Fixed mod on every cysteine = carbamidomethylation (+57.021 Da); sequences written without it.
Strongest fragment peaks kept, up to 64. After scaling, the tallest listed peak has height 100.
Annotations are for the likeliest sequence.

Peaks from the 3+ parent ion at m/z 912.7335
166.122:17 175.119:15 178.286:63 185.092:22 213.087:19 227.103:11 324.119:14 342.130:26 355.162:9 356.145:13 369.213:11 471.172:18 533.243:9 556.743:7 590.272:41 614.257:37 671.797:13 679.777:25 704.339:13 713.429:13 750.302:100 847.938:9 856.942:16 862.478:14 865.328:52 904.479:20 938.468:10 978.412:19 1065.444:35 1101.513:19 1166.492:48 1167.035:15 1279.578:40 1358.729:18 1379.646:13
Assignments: 175.119 -> y1 +R, 590.272 -> y5, 750.302 -> y6 +C, 865.328 -> y7 +D, 978.412 -> y8 +I, 1065.444 -> y9 +S, 1166.492 -> y10 +T, 1279.578 -> y11 +L, 213.087 -> b2 +DP, 342.130 -> b3 +E, 471.172 -> b4 +E, 614.257 -> b11 2+, 679.777 -> b12 2+ +M, 324.119 -> b3-H2O, 185.092 -> a2, 227.103 -> PE internal, 356.145 -> PEE internal
Proposed peptide: DPEEGGM[+15.9949]RPNQMVLTSIDCPTCGR
Probability: 95%
Monoisotopic mass: 2735.1772 Da
Mass error: +0.6 ppm
Bond coverage: 13 of 23
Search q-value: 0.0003
Species: Escherichia coli
Measured neutral mass: 2735.179 Da
Order taken from the database: D1-P2, G5-Q11, P20-G23

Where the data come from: The analysed material came from Escherichia coli. The sample: run type: fraction series; strain: K12; material: affinity pull-down eluate from cell lysate; genotype: SPA-tagged nusG; treatment: anti-FLAG pull-down, bait NusG; extract: sulfo-SDA crosslinked tryptic peptides, peptide size exclusion fraction; fraction: SEC fraction 08. Proteins were digested with trypsin. The peptides were measured on Orbitrap Fusion Lumos.